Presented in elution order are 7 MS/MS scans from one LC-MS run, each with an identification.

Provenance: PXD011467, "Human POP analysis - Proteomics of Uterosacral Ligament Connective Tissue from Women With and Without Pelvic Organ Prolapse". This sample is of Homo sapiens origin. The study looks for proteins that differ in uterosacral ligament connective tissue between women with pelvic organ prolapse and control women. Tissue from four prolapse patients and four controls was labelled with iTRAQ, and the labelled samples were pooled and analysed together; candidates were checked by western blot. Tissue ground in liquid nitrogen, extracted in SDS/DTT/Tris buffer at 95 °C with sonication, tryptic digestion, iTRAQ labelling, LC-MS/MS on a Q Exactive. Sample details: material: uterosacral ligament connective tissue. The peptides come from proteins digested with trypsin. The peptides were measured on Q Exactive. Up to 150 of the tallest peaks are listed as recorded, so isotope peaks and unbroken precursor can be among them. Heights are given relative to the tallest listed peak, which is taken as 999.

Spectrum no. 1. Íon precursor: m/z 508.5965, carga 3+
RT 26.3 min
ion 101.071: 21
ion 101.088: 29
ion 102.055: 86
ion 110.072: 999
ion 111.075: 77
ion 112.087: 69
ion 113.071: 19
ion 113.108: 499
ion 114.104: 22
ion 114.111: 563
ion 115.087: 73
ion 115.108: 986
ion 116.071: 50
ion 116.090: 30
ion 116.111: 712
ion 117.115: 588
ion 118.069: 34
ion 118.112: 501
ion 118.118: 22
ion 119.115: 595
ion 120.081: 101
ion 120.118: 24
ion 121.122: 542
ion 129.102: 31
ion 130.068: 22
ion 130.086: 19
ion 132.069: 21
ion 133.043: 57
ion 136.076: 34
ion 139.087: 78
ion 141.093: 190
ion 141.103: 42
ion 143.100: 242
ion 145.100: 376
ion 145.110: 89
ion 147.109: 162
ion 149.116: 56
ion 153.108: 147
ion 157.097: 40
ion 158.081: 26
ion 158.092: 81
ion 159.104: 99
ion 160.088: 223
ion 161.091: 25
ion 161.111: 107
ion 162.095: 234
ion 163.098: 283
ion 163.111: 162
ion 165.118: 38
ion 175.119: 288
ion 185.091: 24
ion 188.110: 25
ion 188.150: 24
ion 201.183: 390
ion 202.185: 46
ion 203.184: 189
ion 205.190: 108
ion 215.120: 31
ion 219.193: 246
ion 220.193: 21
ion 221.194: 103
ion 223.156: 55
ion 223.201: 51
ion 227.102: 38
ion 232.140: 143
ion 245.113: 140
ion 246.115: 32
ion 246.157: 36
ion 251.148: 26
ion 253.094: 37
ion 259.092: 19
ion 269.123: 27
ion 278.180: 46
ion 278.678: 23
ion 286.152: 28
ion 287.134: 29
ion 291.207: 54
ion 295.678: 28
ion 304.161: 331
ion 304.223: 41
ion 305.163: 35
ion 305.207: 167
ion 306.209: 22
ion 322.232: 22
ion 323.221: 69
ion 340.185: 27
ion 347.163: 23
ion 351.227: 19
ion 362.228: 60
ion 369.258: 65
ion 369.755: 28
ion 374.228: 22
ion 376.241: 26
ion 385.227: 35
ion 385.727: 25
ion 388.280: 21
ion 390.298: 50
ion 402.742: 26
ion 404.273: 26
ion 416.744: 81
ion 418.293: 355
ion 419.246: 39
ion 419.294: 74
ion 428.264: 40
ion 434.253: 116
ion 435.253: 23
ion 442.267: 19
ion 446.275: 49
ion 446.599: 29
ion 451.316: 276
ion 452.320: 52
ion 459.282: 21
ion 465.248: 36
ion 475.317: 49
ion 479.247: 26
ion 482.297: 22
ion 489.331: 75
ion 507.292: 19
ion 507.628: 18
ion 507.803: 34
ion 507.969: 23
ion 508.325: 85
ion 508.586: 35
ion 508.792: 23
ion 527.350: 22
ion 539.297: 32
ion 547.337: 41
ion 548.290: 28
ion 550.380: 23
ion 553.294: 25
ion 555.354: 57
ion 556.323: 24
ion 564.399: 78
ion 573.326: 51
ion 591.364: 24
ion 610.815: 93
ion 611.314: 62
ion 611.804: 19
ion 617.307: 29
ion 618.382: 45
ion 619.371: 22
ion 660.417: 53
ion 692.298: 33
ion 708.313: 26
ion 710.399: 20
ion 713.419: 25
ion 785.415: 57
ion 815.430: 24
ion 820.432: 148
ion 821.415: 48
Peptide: [+304.2054]-ERLELC[+57.0215]DER - fairly high, 90%
Precursor mass error: -2.6 ppm; Explained intensity: 42%; Protein's organism: Homo sapiens; Residues the ladder does not order: L3-E4, L5-C6
Peaks accounted for: 175.119 (y1), 304.161 (y2), 692.298 (y5), 434.253 (b1), 295.678 (b2 2+), 416.744 (b4 2+), 553.294 (b6 2+), 610.815 (b7 2+), 158.092 (y1-NH3), 286.152 (y2-H2O), 287.134 (y2-NH3), 573.326 (b2-NH3), 102.055 (imm. E), 112.087 (imm. R-NH3), 133.043 (imm. C(cam)), 113.108 (reporter ion), 114.104 (reporter ion), 114.111 (reporter ion), 115.108 (reporter ion), 116.111 (reporter ion), 117.115 (reporter ion), 118.112 (reporter ion), 118.118 (reporter ion), 119.115 (reporter ion), 120.118 (reporter ion), 121.122 (reporter ion), 305.163 (y2 13C), 435.253 (b1 13C), 611.314 (b7 2+ 13C)

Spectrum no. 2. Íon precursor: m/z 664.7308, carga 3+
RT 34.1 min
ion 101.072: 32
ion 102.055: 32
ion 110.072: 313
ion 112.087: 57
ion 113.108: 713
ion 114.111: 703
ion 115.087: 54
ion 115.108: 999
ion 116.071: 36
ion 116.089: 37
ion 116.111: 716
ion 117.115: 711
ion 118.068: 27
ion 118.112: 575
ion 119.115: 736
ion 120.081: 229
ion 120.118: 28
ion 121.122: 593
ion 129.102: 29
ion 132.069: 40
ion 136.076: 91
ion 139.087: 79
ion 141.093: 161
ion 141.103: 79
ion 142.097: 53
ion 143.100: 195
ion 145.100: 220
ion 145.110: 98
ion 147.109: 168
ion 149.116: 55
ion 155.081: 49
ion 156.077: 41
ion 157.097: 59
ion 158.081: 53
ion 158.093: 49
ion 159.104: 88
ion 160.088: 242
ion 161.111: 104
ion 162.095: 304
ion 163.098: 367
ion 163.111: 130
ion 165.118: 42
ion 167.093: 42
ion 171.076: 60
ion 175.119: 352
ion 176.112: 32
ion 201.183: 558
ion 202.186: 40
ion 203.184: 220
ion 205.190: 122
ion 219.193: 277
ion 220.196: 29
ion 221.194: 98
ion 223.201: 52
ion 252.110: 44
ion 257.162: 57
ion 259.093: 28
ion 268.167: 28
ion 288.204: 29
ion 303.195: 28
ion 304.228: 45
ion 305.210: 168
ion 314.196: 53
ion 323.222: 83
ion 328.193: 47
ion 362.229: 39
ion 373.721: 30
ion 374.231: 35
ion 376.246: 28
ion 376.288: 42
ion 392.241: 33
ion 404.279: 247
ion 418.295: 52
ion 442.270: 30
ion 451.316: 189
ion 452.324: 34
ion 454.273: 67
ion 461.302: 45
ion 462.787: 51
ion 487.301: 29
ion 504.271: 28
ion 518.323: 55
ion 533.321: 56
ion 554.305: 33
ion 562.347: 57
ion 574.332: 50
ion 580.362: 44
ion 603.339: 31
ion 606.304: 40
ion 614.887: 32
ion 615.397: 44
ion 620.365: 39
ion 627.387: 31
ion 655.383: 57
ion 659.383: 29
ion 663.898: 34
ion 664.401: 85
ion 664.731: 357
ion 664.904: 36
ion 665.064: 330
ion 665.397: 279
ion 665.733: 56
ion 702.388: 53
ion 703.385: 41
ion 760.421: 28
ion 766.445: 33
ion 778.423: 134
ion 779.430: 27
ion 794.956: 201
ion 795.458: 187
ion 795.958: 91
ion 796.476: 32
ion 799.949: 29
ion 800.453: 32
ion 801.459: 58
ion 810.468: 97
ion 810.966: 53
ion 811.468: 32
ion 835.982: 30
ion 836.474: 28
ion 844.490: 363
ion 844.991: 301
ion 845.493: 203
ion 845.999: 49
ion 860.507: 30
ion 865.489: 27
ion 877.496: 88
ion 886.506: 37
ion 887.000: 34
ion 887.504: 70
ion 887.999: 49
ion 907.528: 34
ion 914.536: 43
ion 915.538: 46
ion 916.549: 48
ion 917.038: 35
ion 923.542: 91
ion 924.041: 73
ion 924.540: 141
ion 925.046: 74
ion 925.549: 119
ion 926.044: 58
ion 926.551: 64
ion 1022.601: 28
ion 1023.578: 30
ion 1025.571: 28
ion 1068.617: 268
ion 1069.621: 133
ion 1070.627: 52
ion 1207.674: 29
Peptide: [+304.2054]-VGGHLRPGIVQSGGVVR - high, 99%
Precursor mass error: +0.5 ppm; Explained intensity: 53%; Protein's organism: Homo sapiens; Residues the ladder does not order: L5-R6, P7-G8
Peaks accounted for: 175.119 (y1), 487.301 (y5), 574.332 (y6), 702.388 (y7), 801.459 (y8), 914.536 (y9), 1068.617 (y11), 766.445 (y15 2+), 794.956 (y16 2+), 404.279 (b1), 461.302 (b2), 518.323 (b3), 655.383 (b4), 328.193 (b4 2+), 462.787 (b6 2+), 810.468 (b14 2+), 158.093 (y1-NH3), 257.162 (y2-NH3), 454.273 (b6-NH3 2+), 376.288 (a1), 627.387 (a4), 664.731 (p 3+), 252.110 (int. GGH), 268.167 (int. PGI), 101.072 (imm. Q), 110.072 (imm. H), 112.087 (imm. R-NH3), 113.108 (reporter ion), 114.111 (reporter ion), 115.108 (reporter ion), 116.111 (reporter ion), 117.115 (reporter ion), 118.112 (reporter ion), 119.115 (reporter ion), 120.118 (reporter ion), 121.122 (reporter ion), 665.064 (p 3+ 13C), 665.397 (p 3+ 13C2), 665.733 (p 3+ 13C3), 795.458 (y16 2+ 13C), 795.958 (y16 2+ 13C2), 810.966 (b14 2+ 13C), 811.468 (b14 2+ 13C2), 915.538 (y9 13C), 1069.621 (y11 13C), 1070.627 (y11 13C2)

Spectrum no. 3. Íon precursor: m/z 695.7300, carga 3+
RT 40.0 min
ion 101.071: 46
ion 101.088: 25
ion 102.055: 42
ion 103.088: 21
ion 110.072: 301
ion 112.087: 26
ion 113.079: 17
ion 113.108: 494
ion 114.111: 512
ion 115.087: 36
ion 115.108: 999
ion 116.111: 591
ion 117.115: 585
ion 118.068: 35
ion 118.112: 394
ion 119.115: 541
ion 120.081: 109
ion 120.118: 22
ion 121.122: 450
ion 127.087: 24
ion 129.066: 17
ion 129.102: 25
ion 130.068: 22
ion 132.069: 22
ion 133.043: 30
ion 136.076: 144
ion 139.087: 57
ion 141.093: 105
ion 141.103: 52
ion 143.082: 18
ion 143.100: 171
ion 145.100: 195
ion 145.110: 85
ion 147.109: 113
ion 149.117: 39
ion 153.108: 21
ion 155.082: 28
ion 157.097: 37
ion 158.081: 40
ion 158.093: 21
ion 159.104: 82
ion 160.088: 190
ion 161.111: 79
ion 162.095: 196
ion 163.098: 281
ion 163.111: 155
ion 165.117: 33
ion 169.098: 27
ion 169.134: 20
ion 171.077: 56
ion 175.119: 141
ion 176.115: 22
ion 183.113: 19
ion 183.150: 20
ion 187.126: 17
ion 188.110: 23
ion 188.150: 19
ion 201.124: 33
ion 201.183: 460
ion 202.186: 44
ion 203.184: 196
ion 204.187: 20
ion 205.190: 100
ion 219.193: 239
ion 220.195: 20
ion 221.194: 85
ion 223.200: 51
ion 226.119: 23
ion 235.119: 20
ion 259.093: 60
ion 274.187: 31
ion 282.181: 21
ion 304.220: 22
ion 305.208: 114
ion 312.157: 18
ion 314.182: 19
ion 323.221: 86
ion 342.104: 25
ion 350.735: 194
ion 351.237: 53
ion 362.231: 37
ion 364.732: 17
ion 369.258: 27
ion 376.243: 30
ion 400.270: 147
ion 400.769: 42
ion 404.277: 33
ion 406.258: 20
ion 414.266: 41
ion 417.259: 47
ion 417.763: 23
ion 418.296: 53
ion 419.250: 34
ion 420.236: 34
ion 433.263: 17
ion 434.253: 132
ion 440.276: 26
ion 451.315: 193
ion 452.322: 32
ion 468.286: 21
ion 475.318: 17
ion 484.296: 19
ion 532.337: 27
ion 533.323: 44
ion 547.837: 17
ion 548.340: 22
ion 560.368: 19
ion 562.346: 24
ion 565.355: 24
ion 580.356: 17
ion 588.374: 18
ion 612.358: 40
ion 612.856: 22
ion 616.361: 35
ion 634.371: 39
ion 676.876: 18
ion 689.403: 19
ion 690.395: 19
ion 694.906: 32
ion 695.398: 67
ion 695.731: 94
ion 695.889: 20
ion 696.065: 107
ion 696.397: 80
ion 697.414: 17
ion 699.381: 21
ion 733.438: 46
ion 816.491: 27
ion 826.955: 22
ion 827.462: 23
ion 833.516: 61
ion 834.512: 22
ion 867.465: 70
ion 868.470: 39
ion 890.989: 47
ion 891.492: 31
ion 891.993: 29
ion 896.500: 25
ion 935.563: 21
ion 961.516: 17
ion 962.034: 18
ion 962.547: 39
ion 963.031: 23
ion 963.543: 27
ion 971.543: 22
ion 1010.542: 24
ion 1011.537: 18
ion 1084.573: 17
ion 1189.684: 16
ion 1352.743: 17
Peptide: [+304.2054]-EVTVYNLEPERK[+304.2054] - fairly high, 90%
Precursor mass error: -2.2 ppm; Explained intensity: 48%; Protein's organism: Homo sapiens; Residues the ladder does not order: P9-R11
Peaks accounted for: 451.315 (y1), 833.516 (y4), 417.259 (y4 2+), 962.547 (y5), 1189.684 (y7), 1352.743 (y8), 676.876 (y8 2+), 434.253 (b1), 533.323 (b2), 634.371 (b3), 733.438 (b4), 896.500 (b5), 1010.542 (b6), 816.491 (y4-NH3), 616.361 (b3-H2O), 406.258 (a1), 695.731 (p 3+), 102.055 (imm. E), 112.087 (imm. R-NH3), 136.076 (imm. Y), 113.108 (reporter ion), 114.111 (reporter ion), 115.108 (reporter ion), 116.111 (reporter ion), 117.115 (reporter ion), 118.112 (reporter ion), 119.115 (reporter ion), 120.118 (reporter ion), 121.122 (reporter ion), 417.763 (y4 2+ 13C), 452.322 (y1 13C), 696.065 (p 3+ 13C), 696.397 (p 3+ 13C2), 834.512 (y4 13C), 963.543 (y5 13C), 1011.537 (b6 13C)

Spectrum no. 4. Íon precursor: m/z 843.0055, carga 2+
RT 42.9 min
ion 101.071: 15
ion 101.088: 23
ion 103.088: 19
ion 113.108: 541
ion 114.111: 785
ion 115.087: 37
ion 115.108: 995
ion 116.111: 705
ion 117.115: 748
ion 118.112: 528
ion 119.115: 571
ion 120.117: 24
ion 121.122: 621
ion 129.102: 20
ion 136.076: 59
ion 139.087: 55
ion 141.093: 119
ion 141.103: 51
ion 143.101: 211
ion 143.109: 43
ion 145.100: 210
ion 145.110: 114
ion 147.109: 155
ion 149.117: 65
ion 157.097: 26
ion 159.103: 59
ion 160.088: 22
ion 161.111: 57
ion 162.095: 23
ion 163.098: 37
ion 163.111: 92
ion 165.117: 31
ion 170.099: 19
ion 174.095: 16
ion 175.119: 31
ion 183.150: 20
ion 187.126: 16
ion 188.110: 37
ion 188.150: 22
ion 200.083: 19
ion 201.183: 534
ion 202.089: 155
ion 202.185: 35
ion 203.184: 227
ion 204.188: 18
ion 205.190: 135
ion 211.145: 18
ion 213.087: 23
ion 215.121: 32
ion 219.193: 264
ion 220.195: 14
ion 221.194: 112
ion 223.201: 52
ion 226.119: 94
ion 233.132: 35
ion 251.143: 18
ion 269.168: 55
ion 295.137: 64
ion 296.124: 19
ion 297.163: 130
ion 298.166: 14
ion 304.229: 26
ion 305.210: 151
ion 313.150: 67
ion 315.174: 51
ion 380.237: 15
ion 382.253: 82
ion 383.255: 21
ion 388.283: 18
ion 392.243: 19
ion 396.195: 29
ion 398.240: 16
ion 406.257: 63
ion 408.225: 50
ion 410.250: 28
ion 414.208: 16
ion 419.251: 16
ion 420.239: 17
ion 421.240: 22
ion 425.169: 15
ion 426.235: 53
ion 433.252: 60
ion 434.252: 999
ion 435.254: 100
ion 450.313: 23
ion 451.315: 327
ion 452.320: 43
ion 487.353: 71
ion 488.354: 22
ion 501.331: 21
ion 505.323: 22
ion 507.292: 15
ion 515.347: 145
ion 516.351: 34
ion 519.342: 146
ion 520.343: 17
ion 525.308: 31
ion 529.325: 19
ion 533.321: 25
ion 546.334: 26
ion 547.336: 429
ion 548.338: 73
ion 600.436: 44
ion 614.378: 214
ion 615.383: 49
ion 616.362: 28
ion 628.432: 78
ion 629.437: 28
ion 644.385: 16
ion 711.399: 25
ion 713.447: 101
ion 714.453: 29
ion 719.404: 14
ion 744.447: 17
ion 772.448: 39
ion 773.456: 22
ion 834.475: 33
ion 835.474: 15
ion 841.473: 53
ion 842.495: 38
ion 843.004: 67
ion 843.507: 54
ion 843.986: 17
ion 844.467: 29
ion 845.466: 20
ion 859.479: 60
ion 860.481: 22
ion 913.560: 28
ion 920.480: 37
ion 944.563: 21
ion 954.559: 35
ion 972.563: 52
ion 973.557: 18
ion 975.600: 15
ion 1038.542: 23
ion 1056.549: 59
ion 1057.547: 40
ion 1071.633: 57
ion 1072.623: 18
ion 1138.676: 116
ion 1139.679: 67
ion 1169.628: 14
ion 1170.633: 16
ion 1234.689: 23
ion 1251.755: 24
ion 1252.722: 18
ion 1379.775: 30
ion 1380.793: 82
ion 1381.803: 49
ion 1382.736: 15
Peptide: [+304.2054]-ELPQSIVYK[+304.2054] - high, 99%
Precursor mass error: -3.3 ppm; Explained intensity: 63%; Protein's organism: Homo sapiens; Residues the ladder does not order: none
Peaks accounted for: 451.315 (y1), 614.378 (y2), 713.447 (y3), 913.560 (y5), 1138.676 (y7), 1251.755 (y8), 434.252 (b1), 547.336 (b2), 644.385 (b3), 772.448 (b4), 859.479 (b5), 972.563 (b6), 1071.633 (b7), 1234.689 (b8), 529.325 (b2-H2O), 954.559 (b6-H2O), 406.257 (a1), 519.342 (a2), 744.447 (a4), 944.563 (a6), 843.004 (p 2+), 295.137 (int. PQS-H2O), 313.150 (int. PQS), 426.235 (int. LPQS), 101.071 (imm. Q), 136.076 (imm. Y), 305.210 (tag ion), 113.108 (reporter ion), 114.111 (reporter ion), 115.108 (reporter ion), 116.111 (reporter ion), 117.115 (reporter ion), 118.112 (reporter ion), 119.115 (reporter ion), 120.117 (reporter ion), 121.122 (reporter ion), 435.254 (b1 13C), 452.320 (y1 13C), 520.343 (a2 13C), 548.338 (b2 13C), 615.383 (y2 13C), 714.453 (y3 13C), 773.456 (b4 13C), 843.507 (p 2+ 13C), 860.481 (b5 13C), 1139.679 (y7 13C)

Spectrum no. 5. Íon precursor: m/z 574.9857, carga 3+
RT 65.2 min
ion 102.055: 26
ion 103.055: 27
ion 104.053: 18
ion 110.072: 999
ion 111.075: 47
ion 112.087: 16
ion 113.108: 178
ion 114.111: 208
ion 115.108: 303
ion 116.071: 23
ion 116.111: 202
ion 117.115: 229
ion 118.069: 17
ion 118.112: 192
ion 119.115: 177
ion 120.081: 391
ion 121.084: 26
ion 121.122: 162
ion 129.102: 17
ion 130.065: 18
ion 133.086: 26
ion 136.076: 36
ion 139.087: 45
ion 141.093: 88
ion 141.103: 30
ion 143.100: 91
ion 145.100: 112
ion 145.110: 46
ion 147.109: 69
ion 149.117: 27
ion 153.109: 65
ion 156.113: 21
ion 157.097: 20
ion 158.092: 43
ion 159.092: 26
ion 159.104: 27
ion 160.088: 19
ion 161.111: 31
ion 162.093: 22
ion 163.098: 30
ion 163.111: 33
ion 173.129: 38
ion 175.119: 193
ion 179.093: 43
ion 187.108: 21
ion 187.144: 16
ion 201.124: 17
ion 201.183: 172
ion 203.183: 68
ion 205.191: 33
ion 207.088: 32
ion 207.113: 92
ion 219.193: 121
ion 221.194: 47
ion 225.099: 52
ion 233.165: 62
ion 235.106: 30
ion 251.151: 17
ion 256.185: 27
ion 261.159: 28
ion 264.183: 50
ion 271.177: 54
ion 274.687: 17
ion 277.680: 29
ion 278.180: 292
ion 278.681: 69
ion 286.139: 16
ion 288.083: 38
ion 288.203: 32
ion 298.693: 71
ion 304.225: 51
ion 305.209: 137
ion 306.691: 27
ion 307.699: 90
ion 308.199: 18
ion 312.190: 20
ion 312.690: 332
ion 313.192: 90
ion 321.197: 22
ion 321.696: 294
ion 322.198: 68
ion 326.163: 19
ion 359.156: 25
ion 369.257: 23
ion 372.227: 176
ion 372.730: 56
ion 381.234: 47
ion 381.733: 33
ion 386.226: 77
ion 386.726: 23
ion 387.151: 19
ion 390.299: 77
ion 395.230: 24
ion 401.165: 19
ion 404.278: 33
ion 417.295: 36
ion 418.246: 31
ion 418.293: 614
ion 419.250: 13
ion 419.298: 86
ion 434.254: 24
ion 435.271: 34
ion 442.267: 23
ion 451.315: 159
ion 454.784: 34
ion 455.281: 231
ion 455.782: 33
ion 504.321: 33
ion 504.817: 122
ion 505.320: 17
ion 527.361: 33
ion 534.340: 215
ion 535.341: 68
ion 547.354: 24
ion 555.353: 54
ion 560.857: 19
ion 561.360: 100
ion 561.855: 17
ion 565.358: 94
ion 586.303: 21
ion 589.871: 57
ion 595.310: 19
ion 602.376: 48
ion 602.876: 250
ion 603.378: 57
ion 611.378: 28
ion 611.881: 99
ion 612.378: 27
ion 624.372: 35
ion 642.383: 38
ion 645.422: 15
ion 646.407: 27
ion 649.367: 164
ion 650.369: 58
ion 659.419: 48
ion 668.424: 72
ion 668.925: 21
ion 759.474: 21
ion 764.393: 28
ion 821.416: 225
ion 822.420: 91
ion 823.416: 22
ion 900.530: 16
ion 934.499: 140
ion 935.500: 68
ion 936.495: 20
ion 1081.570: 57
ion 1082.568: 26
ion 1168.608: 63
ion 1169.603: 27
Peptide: [+304.2054]-LHSFLGDDVFLR - high, 99%
Precursor mass error: -3.2 ppm; Explained intensity: 60%; Protein's organism: Homo sapiens; Residues the ladder does not order: none
Peaks accounted for: 175.119 (y1), 288.203 (y2), 435.271 (y3), 534.340 (y4), 649.367 (y5), 764.393 (y6), 821.416 (y7), 934.499 (y8), 1081.570 (y9), 1168.608 (y10), 418.293 (b1), 555.353 (b2), 278.180 (b2 2+), 642.383 (b3), 321.696 (b3 2+), 395.230 (b4 2+), 595.310 (b8 2+), 158.092 (y1-NH3), 271.177 (y2-NH3), 418.246 (y3-NH3), 624.372 (b3-H2O), 312.690 (b3-H2O 2+), 386.226 (b4-H2O 2+), 586.303 (b8-H2O 2+), 390.299 (a1), 527.361 (a2), 207.088 (int. HS-H2O), 207.113 (int. SF-CO), 225.099 (int. HS), 233.165 (int. FL-CO), 235.106 (int. SF), 261.159 (int. FL), 286.139 (int. LGD), 288.083 (int. GDD), 387.151 (int. GDDV), 401.165 (int. LGDD), 110.072 (imm. H), 112.087 (imm. R-NH3), 113.108 (reporter ion), 114.111 (reporter ion), 115.108 (reporter ion), 116.111 (reporter ion), 117.115 (reporter ion), 118.112 (reporter ion), 119.115 (reporter ion), 121.122 (reporter ion), 111.075 (imm. H 13C), 278.681 (b2 2+ 13C), 313.192 (b3-H2O 2+ 13C), 322.198 (b3 2+ 13C), 386.726 (b4-H2O 2+ 13C), 419.250 (y3-NH3 13C), 419.298 (b1 13C), 535.341 (y4 13C), 650.369 (y5 13C), 822.420 (y7 13C), 823.416 (y7 13C2), 935.500 (y8 13C), 1082.568 (y9 13C), 1169.603 (y10 13C)

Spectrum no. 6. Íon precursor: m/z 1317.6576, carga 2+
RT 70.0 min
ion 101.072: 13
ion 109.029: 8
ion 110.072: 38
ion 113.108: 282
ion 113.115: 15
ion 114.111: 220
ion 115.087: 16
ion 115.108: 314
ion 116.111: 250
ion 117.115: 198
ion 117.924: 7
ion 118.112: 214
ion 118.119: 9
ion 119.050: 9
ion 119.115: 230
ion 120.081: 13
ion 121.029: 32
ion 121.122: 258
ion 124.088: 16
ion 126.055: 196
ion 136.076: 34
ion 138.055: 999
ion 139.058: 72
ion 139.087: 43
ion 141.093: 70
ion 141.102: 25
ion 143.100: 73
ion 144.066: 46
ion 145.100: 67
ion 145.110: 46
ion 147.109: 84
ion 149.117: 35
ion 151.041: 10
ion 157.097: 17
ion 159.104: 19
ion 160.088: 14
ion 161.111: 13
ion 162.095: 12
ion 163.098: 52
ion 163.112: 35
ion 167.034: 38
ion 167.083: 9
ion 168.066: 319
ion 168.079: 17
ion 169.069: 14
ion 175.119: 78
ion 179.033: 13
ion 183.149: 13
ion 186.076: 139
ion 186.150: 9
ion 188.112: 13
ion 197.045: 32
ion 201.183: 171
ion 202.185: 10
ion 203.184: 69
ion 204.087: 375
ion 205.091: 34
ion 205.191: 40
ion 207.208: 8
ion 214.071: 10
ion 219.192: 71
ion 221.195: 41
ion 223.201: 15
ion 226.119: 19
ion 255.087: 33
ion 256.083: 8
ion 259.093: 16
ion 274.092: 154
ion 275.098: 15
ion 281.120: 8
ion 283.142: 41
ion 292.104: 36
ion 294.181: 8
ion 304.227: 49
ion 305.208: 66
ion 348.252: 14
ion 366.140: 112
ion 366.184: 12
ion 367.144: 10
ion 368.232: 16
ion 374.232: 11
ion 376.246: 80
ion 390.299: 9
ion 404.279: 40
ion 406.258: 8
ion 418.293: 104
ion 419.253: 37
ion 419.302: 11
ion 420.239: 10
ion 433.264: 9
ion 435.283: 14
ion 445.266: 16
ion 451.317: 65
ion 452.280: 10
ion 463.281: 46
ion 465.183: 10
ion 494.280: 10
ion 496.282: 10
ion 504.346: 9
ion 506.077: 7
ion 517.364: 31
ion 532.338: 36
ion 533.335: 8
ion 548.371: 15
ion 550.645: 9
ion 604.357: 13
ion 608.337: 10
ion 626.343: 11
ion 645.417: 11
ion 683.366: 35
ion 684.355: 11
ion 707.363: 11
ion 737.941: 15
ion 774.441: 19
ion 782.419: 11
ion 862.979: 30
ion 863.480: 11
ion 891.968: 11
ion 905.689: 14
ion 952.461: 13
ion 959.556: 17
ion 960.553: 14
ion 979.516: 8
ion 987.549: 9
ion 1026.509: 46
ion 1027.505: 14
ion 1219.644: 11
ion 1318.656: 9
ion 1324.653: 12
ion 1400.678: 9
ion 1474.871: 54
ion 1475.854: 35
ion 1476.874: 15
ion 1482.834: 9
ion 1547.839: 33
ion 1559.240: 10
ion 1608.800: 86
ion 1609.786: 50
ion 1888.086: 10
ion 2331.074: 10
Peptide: [+304.2054]-ASYGVEDPEYAVTQLAQTTMR - fairly high, 90%
Precursor mass error: +2.1 ppm; Explained intensity: 33%; Protein's organism: Homo sapiens; Residues the ladder does not order: V5-D7, P8-Y10, A11-M20
Peaks accounted for: 175.119 (y1), 1219.644 (y11), 1608.800 (y14), 376.246 (b1), 463.281 (b2), 626.343 (b3), 683.366 (b4), 1026.509 (b7), 445.266 (b2-H2O), 608.337 (b3-H2O), 348.252 (a1), 435.283 (a2), 101.072 (imm. Q), 136.076 (imm. Y), 113.108 (reporter ion), 113.115 (reporter ion), 114.111 (reporter ion), 115.108 (reporter ion), 116.111 (reporter ion), 117.115 (reporter ion), 118.112 (reporter ion), 118.119 (reporter ion), 119.115 (reporter ion), 121.122 (reporter ion), 1027.505 (b7 13C)

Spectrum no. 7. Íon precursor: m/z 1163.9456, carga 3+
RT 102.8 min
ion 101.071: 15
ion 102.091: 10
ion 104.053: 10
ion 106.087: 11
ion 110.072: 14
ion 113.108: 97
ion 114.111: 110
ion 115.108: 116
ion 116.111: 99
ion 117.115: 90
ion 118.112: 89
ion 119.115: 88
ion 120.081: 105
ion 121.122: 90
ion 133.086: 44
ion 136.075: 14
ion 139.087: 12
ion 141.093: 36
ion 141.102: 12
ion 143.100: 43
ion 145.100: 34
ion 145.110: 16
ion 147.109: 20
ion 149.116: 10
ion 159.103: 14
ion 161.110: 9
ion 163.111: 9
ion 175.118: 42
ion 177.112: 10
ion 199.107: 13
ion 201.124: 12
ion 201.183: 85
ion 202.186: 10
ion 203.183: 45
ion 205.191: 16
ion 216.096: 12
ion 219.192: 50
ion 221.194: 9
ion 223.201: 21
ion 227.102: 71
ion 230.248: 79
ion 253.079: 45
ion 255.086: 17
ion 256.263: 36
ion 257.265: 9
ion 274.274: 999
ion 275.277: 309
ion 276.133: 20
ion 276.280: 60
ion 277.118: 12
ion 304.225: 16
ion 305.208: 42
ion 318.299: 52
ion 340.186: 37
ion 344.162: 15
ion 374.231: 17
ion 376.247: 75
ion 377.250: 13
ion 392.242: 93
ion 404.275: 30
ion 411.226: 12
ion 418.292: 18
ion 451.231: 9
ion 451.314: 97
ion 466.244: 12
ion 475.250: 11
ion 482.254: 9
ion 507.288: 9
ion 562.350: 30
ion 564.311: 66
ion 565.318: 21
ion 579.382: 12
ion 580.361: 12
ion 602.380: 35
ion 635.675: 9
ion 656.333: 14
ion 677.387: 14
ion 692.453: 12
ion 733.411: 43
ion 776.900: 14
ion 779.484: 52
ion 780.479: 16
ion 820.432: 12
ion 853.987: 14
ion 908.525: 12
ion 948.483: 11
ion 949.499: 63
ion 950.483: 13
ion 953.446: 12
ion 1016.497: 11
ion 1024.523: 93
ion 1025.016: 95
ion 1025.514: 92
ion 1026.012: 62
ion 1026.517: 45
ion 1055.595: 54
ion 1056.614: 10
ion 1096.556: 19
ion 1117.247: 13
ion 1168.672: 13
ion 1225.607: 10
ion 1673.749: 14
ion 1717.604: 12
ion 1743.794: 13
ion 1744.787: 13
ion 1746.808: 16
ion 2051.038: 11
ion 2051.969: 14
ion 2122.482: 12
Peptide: [+304.2054]-SPLMSEFQSQISSNPELAAIFESIQK[+304.2054] - fairly high, 90%
Precursor mass error: -4.9 ppm; Explained intensity: 28%; Protein's organism: Homo sapiens; Residues the ladder does not order: P2-L3, S5-E6, Q8-A19, I24-Q25
Peaks accounted for: 451.314 (y1), 692.453 (y3), 779.484 (y4), 908.525 (y5), 1055.595 (y6), 1168.672 (y7), 392.242 (b1), 602.380 (b3), 733.411 (b4), 949.499 (b6), 1096.556 (b7), 562.350 (y2-NH3), 101.071 (imm. Q), 104.053 (imm. M), 305.208 (tag ion), 113.108 (reporter ion), 114.111 (reporter ion), 115.108 (reporter ion), 116.111 (reporter ion), 117.115 (reporter ion), 118.112 (reporter ion), 119.115 (reporter ion), 121.122 (reporter ion)